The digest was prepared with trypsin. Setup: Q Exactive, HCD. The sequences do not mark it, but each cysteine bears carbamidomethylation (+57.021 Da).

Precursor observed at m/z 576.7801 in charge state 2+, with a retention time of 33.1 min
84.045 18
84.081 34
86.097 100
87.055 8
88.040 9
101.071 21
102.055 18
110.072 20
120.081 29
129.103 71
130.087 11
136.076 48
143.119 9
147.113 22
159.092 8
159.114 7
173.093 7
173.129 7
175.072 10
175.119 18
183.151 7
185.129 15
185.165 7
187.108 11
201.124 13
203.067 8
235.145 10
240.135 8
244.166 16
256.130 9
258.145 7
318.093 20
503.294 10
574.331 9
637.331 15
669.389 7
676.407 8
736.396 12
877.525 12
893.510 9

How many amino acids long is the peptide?
10 residues.

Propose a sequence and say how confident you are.
- SDDVVFVSER (99%)

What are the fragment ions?
- immonium E-H2O, 84.045
- immonium D, 88.040
- immonium E, 102.055
- immonium F, 120.081
- a2, 175.072
- y1, 175.119
- b2, 203.067
- b3, 318.093
- y5, 637.331
- y6, 736.396

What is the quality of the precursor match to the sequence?
The computed m/z is 576.7802; the error is therefore -0.2 ppm.

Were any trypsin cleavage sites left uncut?
It has none.